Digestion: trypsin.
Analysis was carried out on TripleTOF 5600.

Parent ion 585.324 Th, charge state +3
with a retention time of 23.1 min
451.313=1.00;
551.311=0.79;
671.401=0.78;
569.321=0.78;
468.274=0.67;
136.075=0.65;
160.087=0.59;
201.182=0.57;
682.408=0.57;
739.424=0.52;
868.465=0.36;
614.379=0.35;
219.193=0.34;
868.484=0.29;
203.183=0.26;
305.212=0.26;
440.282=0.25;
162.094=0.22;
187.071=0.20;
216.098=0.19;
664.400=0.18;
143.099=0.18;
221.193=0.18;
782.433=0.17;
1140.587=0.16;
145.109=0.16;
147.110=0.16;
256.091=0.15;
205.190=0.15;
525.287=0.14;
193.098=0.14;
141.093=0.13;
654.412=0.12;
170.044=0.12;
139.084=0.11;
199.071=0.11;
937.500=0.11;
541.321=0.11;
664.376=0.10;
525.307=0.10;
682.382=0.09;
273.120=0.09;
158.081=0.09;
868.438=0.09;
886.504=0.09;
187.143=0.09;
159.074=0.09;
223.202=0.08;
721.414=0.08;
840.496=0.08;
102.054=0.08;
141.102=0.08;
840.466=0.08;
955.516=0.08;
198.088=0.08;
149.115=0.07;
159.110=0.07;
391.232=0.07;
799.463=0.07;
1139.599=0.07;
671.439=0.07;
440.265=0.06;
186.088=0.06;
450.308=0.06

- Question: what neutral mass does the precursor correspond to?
  (m/z − 1.00728) × 3 = 1752.950 Da.

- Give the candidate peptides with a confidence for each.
  (+304.21)-YTLGESQGYK(+304.21) (0.99)

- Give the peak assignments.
  102.05 immonium E, 136.08 immonium Y, 159.07 internal GE-CO, 186.09 internal QG, 187.07 internal GE, 198.09 internal SQ-H2O, 216.10 internal SQ, 273.12 internal SQG, 305.21 cleaved tag, 440.28 a1, 451.31 y1, 468.27 b1, 541.32 a2, 551.31 b2-H2O, 569.32 b2, 614.38 y2, 654.41 a3, 664.40 b3-H2O, 671.40 y3, 682.41 b3, 721.41 b4-H2O, 739.42 b4, 782.43 y4-NH3, 799.46 y4, 868.47 b5, 868.48 y5-H2O, 886.50 y5, 937.50 b6-H2O, 955.52 b6, 1140.59 b8

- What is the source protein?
  Leukotriene A-4 hydrolase (Lta4h, P24527), residues 74 to 83.

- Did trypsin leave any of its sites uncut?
  No, none.